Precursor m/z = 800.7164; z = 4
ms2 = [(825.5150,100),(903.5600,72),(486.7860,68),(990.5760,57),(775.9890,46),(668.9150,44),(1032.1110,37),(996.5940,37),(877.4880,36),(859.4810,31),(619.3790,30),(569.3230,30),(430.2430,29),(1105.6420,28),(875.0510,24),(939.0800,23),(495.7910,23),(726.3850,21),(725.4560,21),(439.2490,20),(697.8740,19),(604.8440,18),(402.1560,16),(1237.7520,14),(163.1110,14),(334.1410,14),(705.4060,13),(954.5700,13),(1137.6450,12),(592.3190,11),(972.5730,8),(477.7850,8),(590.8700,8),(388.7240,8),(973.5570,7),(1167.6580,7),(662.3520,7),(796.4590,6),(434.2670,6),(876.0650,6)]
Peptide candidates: {"(itraq8)-TGELATLFADAGVVTLVGLISPYRK(itraq8)": "99%"}
Modified residues: an iTRAQ 8-plex tag on the N-terminus and an iTRAQ 8-plex tag on K25
Theoretical neutral mass: 3198.8478 Da
Error: -3.5 ppm
Share of listed intensity explained: 71%
Cleavages seen: 17 of 24
Source protein: Uncharacterized protein (PHATRDRAFT_19901, B7FXQ3)
Organism: Phaeodactylum tricornutum
Assigned peaks: 825.5150 is y12(2+), 903.5600 is y14(2+), 990.5760 is b7, 775.9890 is y11(2+), 668.9150 is y9(2+), 1032.1110 is y17(2+), 996.5940 is y16(2+), 877.4880 is b6, 859.4810 is b6-H2O, 619.3790 is y8(2+), 1105.6420 is y18(2+), 875.0510 is y13(2+), 939.0800 is y15(2+), 725.4560 is y10(2+), 1237.7520 is y8, 334.1410 is int. FAD, 705.4060 is b4, 954.5700 is y5, 1137.6450 is b8, 592.3190 is b3, 972.5730 is b7-H2O, 477.7850 is y5(2+), 590.8700 is y7(2+), 796.4590 is p-NH3(4+), 434.2670 is y4(2+)

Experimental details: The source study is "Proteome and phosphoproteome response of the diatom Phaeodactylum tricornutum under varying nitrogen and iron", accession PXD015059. Source organism: Phaeodactylum tricornutum. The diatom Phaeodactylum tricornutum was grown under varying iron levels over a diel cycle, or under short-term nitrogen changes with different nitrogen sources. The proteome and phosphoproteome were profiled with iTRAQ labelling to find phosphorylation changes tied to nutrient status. The sample: material: cells. Enzymatic digestion was performed using trypsin. The experiment used LTQ Orbitrap Velos as its mass spectrometer.